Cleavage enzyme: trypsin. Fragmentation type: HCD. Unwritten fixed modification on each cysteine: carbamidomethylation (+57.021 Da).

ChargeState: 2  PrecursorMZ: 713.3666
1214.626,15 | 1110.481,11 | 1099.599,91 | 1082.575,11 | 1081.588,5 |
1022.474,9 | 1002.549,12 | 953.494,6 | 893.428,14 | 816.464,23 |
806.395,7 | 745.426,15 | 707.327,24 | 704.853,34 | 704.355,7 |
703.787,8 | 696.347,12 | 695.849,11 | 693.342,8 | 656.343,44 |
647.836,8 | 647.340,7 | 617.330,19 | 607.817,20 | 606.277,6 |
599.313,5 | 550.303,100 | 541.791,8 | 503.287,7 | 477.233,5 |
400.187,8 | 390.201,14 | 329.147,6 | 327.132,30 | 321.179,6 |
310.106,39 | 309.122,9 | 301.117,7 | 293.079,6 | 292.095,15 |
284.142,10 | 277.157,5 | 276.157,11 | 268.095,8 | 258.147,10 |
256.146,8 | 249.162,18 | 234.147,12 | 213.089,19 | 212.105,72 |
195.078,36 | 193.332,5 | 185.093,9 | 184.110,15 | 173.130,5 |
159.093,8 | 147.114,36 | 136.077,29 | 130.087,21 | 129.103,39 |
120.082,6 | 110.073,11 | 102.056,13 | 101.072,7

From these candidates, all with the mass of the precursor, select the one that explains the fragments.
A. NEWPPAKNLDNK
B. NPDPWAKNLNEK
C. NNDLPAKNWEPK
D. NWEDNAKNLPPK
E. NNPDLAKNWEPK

Option B, NPDPWAKNLNEK. Matched b and y ions by option: 2 for A, 15 for B, 3 for C, 2 for D and 3 for E.

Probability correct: 0.99
Marked peaks:
m/z 102.06: E immonium
m/z 129.10: y1-H2O+
m/z 130.09: y1-NH3+
m/z 147.11: y1+
m/z 159.09: W immonium
m/z 184.11: a2+
m/z 185.09: internal PD-CO
m/z 195.08: b2-NH3+
m/z 212.11: b2+
m/z 213.09: internal PD
m/z 256.15: internal PW-CO
m/z 258.15: y2-H2O+
m/z 276.16: y2+
m/z 284.14: internal PW
m/z 309.12: b3-H2O+
m/z 310.11: b3-NH3+
m/z 327.13: b3+
m/z 390.20: y3+
m/z 503.29: y4+
m/z 541.79: y9-NH3++
m/z 550.30: y9++
m/z 599.31: y5-H2O+
m/z 607.82: y10++
m/z 617.33: y5+
m/z 647.34: y11-H2O++
m/z 647.84: y11-NH3++
m/z 656.34: y11++
m/z 704.36: precursor-H2O++
m/z 704.85: precursor-NH3++
m/z 745.43: y6+
m/z 816.46: y7+
m/z 1002.55: y8+
m/z 1081.59: y9-H2O+
m/z 1082.58: y9-NH3+
m/z 1099.60: y9+
m/z 1214.63: y10+